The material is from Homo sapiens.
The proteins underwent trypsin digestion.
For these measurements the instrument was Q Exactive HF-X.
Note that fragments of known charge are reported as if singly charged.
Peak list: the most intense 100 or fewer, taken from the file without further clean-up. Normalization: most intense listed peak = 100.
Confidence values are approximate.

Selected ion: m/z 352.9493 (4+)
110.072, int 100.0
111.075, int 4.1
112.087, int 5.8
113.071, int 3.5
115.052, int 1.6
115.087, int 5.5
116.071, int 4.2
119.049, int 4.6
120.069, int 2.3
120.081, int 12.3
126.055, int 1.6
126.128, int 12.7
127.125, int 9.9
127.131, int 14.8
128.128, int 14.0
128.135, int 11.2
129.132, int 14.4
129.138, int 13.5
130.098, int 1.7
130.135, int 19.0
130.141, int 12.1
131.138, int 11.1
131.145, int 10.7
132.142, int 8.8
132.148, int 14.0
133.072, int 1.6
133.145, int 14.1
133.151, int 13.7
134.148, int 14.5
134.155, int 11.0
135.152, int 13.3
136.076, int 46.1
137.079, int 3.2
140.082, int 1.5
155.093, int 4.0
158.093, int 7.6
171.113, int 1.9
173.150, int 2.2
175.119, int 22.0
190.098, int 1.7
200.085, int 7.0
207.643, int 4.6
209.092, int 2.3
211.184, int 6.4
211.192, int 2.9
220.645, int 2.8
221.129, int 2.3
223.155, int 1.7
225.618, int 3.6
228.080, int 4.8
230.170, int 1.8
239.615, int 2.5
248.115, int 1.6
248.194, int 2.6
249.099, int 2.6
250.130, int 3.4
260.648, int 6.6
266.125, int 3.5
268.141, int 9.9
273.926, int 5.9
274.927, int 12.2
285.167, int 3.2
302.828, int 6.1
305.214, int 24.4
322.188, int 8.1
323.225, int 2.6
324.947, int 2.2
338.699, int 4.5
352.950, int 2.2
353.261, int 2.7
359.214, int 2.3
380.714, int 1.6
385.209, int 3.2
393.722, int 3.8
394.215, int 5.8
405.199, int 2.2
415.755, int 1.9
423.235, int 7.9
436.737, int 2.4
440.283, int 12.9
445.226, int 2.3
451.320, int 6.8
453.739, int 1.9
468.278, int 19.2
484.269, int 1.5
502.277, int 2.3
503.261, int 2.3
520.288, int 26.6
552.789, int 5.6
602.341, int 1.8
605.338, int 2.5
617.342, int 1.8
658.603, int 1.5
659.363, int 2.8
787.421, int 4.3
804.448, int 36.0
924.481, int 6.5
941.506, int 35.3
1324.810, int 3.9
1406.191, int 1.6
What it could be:
1) (tmtpro)-YHQRPTFR (0.99)
PTMs: a TMTpro tag on the N-terminus
Calculated mass: 1407.7696 Da
Precursor error: -1.1 ppm
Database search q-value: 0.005
Source protein: Filamin-B (FLNB, O75369)
Protein positions: 66-73
Organism: Homo sapiens
Measured neutral mass: 1407.768 Da
Marked peaks:
m/z 110.07: imm(H)
m/z 111.08: imm(H) M+1
m/z 112.09: imm(R-NH3)
m/z 120.08: imm(F)
m/z 126.13: reporter
m/z 127.13: reporter
m/z 127.13: reporter
m/z 128.13: reporter
m/z 128.14: reporter
m/z 129.13: reporter
m/z 129.14: reporter
m/z 130.14: reporter
m/z 130.14: reporter
m/z 131.14: reporter
m/z 131.15: reporter
m/z 132.14: reporter
m/z 132.15: reporter
m/z 133.15: reporter
m/z 133.15: reporter
m/z 134.15: reporter
m/z 134.16: reporter
m/z 135.15: reporter
m/z 136.08: imm(Y)
m/z 137.08: imm(Y) M+1
m/z 158.09: y1-NH3
m/z 175.12: y1
m/z 260.65: y4^2
m/z 266.13: HQ internal
m/z 285.17: QR internal
m/z 305.21: whole tag
m/z 322.19: y2
m/z 338.70: y5^2
m/z 352.95: precursor^4
m/z 393.72: y6-H2O^2
m/z 394.22: y6-NH3^2
m/z 423.24: y3
m/z 436.74: b4-NH3^2
m/z 440.28: a1
m/z 468.28: b1
m/z 502.28: y4-H2O
m/z 503.26: y4-NH3
m/z 520.29: y4
m/z 605.34: b2
m/z 659.36: y5-NH3
m/z 787.42: y6-NH3
m/z 804.45: y6
m/z 924.48: y7-NH3
m/z 941.51: y7